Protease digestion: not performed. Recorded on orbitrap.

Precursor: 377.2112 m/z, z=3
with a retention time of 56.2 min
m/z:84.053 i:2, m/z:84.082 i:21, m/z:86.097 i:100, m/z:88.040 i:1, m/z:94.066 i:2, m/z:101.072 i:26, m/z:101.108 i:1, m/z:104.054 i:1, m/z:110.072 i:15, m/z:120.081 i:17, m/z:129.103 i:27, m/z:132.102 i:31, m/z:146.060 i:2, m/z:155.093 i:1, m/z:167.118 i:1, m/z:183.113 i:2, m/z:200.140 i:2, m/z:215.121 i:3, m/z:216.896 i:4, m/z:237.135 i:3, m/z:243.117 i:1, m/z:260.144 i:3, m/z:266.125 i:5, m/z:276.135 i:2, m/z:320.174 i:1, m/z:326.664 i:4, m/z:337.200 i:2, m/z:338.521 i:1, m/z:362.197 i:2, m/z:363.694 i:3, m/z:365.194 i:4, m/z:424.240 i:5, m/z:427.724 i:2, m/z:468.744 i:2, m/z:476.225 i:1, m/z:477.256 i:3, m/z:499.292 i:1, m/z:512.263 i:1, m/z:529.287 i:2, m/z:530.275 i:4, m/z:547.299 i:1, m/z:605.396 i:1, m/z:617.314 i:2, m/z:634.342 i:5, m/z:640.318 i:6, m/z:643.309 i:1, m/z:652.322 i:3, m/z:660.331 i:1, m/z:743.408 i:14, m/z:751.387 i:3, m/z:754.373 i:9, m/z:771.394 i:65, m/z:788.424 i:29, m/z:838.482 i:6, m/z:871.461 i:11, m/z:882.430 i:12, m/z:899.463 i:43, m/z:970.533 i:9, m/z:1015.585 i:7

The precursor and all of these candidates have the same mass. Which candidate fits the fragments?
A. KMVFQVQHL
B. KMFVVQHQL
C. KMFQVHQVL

C fits best.

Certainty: very high
Annotation: 132.102 y1, 260.144 b2, 634.342 b5, 771.394 b6, 899.463 b7, 243.117 b2-NH3, 617.314 b5-NH3, 754.373 b6-NH3, 882.430 b7-NH3, 101.108 a1, 743.408 a6, 871.461 a7, 237.135 int. VH, 266.125 int. HQ, 276.135 int. FQ, 365.194 int. QVH, 512.263 int. FQVH, 84.082 K-NH3 immonium, 86.097 L/I immonium, 101.072 Q immonium, 104.054 M immonium, 110.072 H immonium, 120.081 F immonium